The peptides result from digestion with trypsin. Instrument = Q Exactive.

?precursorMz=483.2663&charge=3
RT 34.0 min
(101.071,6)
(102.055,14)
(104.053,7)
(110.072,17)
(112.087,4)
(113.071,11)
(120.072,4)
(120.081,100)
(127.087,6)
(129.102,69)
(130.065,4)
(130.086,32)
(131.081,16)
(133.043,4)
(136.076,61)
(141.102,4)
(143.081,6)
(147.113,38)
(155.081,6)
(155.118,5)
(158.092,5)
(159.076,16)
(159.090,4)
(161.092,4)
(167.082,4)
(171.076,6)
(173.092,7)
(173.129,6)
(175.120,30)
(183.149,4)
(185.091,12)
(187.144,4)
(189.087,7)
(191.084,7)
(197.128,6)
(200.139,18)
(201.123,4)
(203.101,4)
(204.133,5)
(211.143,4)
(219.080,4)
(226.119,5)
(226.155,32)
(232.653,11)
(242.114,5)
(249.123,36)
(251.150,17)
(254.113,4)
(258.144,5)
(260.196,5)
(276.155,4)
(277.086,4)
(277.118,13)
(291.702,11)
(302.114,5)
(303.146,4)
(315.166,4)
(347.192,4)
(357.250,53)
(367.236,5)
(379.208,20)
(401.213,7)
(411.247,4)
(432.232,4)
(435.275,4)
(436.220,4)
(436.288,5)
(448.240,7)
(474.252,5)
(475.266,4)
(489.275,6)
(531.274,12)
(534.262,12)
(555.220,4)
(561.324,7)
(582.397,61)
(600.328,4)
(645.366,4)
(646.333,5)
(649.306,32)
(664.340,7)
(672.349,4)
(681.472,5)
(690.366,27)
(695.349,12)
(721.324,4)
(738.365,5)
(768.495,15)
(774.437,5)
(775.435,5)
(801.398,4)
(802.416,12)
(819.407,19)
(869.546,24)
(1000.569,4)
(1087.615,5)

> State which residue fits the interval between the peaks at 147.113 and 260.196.
The interval measures 113.083 and matches leucine or isoleucine (L/I), residue mass 113.084.

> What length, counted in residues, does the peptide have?
The peptide is 14 residues long.

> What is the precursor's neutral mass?
1446.777 Da [(m/z − 1.00728) × 3].

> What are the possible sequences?
ASTTSMTSVPKPLK (prob. 0.99)

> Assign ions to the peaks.
147.113: y1
260.196: y2
357.250: y3
582.397: y5
291.702: y5^2
681.472: y6
768.495: y7
869.546: y8
435.275: y8^2
1087.615: y10
645.366: y12^2
159.076: b2
129.102: y1-H2O
130.086: y1-NH3
242.114: b3-H2O
131.081: a2
436.288: int. PKPL
104.053: immonium M
Probable second peptide in the scan: FEELTAEK (2+), giving y2 276.155, b2 277.118, y3 347.192, y4 448.240, y5 561.324, y6 690.366, y7 819.407